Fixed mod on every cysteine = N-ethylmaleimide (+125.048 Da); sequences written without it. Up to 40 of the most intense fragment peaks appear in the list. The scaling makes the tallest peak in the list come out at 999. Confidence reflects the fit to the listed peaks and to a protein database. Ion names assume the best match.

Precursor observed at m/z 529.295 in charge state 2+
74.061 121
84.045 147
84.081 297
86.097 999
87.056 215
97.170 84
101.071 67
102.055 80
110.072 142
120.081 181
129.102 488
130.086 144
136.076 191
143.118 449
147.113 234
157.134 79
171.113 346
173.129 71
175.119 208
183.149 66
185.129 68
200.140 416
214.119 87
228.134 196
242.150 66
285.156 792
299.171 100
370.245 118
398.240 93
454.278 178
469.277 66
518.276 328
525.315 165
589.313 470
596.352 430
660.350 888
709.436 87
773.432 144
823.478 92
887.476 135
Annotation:
* 175.119 = y(1)+ +R
* 518.276 = y(4)+ +PVM(+15.99)
* 589.313 = y(5)+ +A
* 660.350 = y(6)+ +A
* 773.432 = y(7)+ +I
* 887.476 = y(8)+ +N
* 171.113 = b(2)+ +AV
* 285.156 = b(3)+ +N
* 398.240 = b(4)+ +I
* 469.277 = b(5)+ +A
* 454.278 = y(4)-CH4SO+
* 525.315 = y(5)-CH4SO+
* 596.352 = y(6)-CH4SO+
* 709.436 = y(7)-CH4SO+
* 823.478 = y(8)-CH4SO+
* 143.118 = a(2)+
* 370.245 = a(4)+
* 157.134 = internal IA-CO
* 185.129 = internal IA
* 200.140 = internal NI-CO
* 214.119 = internal VN
* 228.134 = internal NI
* 299.171 = internal NIA
* 86.097 = immonium L/I
* 87.056 = immonium N
Leading candidate: AVNIAAPVM(+15.99)R
Confidence in the match: 0.99
Mods: oxidation on M9
Molecular formula: C45H80N14O13S
Monoisotopic mass: 1056.5750 Da
Explained intensity: 75%
Cleavages seen: 6 of 9
Protein: RanBP21 (Ranbp21, Q9BP41)
Residues: 1077-1086
Residues the ladder does not order: A1-V2, P7-M9

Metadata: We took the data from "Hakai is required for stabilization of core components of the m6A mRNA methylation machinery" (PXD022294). The sample is from Drosophila melanogaster. The sample: strain: S2R+; material: cells; genotype: control knockdown (lacZ dsRNA). Proteolytic enzyme: trypsin. Fragmentation by HCD; spectra measured on Q Exactive Plus.